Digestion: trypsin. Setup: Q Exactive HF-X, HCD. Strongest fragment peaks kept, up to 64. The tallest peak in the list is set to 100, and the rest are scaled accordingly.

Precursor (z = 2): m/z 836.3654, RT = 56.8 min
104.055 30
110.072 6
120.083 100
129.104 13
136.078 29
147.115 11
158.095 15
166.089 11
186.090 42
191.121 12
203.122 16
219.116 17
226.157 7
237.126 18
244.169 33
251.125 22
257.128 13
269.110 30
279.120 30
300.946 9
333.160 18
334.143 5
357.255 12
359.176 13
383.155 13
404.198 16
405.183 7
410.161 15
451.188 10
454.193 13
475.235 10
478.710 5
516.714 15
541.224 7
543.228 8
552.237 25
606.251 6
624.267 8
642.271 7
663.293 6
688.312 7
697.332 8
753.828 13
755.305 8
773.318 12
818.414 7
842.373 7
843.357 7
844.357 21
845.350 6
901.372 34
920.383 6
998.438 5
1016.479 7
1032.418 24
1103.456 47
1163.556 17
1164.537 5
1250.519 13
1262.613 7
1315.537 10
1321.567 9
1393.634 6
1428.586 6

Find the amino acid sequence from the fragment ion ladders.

The precursor is at m/z 836.3654, its charge is 2+, and its neutral mass is 1670.716 Da.

The b series goes from the N-terminus, and its starting value is a proton (1.007):
b2 269.110: +268.103 = a gap, perhaps H + M
b3 383.155: +114.045 = N
b4 454.193: +71.038 = A
b5 541.224: +87.031 = S
b6 642.271: +101.047 = T
b7 773.318: +131.047 = M
b8 844.357: +71.039 = A
b9 901.372: +57.015 = G
b10 1032.418: +131.046 = M
b11 1103.456: +71.038 = A
b12 1250.519: +147.063 = F
b13 1321.567: +71.048 = A
Last b ion to MH+ minus water: 332.15 = an unread stretch

These steps get as far as [268.103 Da]NASTMAGMAFA[332.15 Da], leaving the gaps open.

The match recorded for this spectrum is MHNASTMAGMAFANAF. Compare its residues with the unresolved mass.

Gap 268.103 -> MH (268.099)
Gap 332.15 -> NAF (332.148)
The whole peptide comes to 1670.700 Da, against 1670.716 measured.

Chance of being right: 0.99
Fragment ions: {"166.089": "y1 +F", "237.126": "y2 +A", "269.110": "b2 +MH", "383.155": "b3 +N", "454.193": "b4 +A", "541.224": "b5 +S", "642.271": "b6 +T", "773.318": "b7 +M", "844.357": "b8 +A", "901.372": "b9 +G", "451.188": "b9(2+)", "1032.418": "b10 +M", "516.714": "b10(2+)", "1103.456": "b11 +A", "552.237": "b11(2+)", "1250.519": "b12 +F", "1321.567": "b13 +A", "753.828": "b15(2+) +NA", "219.116": "y2-18", "333.160": "y3-18", "334.143": "y3-17", "404.198": "y4-18", "405.183": "y4-17", "624.267": "b6-18", "755.305": "b7-18", "543.228": "b11-18(2+)", "158.095": "int. NA-28", "186.090": "int. NA", "257.128": "int. ANA", "104.055": "immonium M", "110.072": "immonium H", "120.083": "immonium F"}